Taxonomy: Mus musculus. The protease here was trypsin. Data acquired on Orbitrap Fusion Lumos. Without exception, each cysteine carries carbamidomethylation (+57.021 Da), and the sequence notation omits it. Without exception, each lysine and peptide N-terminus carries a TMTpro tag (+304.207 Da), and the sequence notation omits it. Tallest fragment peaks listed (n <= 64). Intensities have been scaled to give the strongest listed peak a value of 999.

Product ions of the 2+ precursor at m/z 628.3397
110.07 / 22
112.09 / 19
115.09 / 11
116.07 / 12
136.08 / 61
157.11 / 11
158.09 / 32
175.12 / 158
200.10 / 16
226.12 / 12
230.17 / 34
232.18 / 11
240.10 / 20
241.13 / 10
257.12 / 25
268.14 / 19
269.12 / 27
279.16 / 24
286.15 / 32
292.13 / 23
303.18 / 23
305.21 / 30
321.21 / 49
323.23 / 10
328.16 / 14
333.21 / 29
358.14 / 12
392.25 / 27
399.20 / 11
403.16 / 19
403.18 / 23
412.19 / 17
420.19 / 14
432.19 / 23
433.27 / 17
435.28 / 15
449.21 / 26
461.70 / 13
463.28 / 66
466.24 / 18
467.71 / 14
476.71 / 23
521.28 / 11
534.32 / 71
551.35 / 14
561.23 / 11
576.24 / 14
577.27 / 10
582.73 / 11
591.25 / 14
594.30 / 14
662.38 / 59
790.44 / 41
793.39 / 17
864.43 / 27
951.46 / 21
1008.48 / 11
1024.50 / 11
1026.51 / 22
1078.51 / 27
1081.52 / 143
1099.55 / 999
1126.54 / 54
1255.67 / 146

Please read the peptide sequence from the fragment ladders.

The 2+ precursor at m/z 628.3397 corresponds to a neutral mass of 1254.665 Da.

Take water plus a proton (19.018) as the start and read the y series from the C-terminus:
y1 175.12: +156.10 = R
y2 303.18: +128.06 = Q
y3 466.24: +163.06 = Y
y4 594.30: +128.06 = Q
y6 793.39: +199.09 = maybe A + Q; order not shown
y7 864.43: +71.04 = A
From the last y ion to the intact peptide (MH+): 391.24 = S with the terminal +304.21

b-ion ladder, read starting at the N-terminus, from a single proton (1.007):
b1 392.25: +391.24 = S with the terminal +304.21
b2 463.28: +71.03 = A
b3 534.32: +71.04 = A
b4 662.38: +128.06 = Q
b5 790.44: +128.06 = Q
How far from the last b ion to MH+ minus water? 447.22 = a stretch of undetermined residues

For the matched peptide, SAAQQYQR, the calculated mass is 1254.664 Da.

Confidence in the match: very high, 99%
Fragment assignments:
immonium R-NH3	112.09
immonium Y	136.08
y1-H2O	157.11
y1-NH3	158.09
y1	175.12
y2-NH3	286.15
y2	303.18
intact tag	305.21
int AQQ	328.16
b1	392.25
int AAQQ	399.20
int QQY	420.19
y3-NH3	449.21
b2	463.28
y3	466.24
b3	534.32
y4-NH3	577.27
y4	594.30
b4	662.38
b5	790.44
y6	793.39
y7	864.43
p	1255.67